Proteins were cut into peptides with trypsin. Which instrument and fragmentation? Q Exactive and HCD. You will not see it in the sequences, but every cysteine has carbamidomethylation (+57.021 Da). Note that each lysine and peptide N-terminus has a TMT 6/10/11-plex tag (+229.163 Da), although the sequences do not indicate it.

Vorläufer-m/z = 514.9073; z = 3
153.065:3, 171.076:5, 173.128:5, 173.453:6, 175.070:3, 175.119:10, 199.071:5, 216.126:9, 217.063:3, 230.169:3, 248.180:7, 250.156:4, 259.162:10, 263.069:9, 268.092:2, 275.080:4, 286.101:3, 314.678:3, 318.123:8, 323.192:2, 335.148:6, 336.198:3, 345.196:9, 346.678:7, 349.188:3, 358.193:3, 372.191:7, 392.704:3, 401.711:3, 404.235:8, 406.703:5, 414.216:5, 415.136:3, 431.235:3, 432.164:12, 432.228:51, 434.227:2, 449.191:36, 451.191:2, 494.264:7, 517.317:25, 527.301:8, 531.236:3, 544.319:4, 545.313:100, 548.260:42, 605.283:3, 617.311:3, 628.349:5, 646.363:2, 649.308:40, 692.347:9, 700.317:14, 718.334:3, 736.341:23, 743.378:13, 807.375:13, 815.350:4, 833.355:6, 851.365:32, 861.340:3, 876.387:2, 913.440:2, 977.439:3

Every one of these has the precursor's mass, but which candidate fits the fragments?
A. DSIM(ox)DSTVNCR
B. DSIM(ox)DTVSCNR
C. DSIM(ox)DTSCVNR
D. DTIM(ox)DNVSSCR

Best fit: A

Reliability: confident, 99%
Ions assigned: y1 (175.119); tag ion (230.169); internal M(ox)D (263.069); internal NC (275.080); y2-NH3 (318.123); y2 (335.148); b1 (345.196); a2 (404.235); b2-H2O (414.216); y3-NH3 (432.164); b2 (432.228); y3 (449.191); a3 (517.317); b3-H2O (527.301); y4-NH3 (531.236); b3 (545.313); y4 (548.260); b4-CH4SO (628.349); y5 (649.308); b4 (692.347); y6-H2O (718.334); y6 (736.341); b5-CH4SO (743.378); b5 (807.375); y7-H2O (833.355); y7 (851.365); b7-H2O (977.439)